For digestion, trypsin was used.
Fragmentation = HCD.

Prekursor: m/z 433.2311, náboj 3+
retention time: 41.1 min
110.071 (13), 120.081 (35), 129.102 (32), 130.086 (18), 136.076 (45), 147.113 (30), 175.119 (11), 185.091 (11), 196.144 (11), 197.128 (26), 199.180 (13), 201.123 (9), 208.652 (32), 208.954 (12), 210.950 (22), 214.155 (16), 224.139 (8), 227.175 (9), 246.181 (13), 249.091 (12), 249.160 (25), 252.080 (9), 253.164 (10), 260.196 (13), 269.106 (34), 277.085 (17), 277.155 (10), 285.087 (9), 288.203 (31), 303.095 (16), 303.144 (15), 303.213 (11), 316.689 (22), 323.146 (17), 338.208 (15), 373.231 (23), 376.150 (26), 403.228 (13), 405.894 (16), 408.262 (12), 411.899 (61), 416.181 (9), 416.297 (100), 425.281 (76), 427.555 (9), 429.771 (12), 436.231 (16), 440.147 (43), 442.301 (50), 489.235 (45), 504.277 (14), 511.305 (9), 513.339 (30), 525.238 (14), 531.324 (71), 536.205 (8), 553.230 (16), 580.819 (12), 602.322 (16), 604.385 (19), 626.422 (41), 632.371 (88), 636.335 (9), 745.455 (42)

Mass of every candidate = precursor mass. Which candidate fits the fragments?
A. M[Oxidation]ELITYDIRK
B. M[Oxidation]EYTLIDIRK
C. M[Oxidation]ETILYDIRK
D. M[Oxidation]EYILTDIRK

D. Matched b and y ions: 7 for A, 9 for B, 7 for C and 14 for D.

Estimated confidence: 0.99
Peaks accounted for:
- 147.113: y1
- 303.213: y2
- 416.297: y3
- 208.652: y3(2+)
- 531.324: y4
- 632.371: y5
- 316.689: y5(2+)
- 745.455: y6
- 373.231: y6(2+)
- 429.771: y7(2+)
- 511.305: y8(2+)
- 277.085: b2
- 440.147: b3
- 553.230: b4
- 129.102: y1-H2O
- 130.086: y1-NH3
- 376.150: b3-CH4SO
- 489.235: b4-CH4SO
- 249.091: a2
- 525.238: a4
- 411.899: precursor-CH4SO(3+)
- 427.555: precursor-NH3(3+)
- 136.076: imm(Y)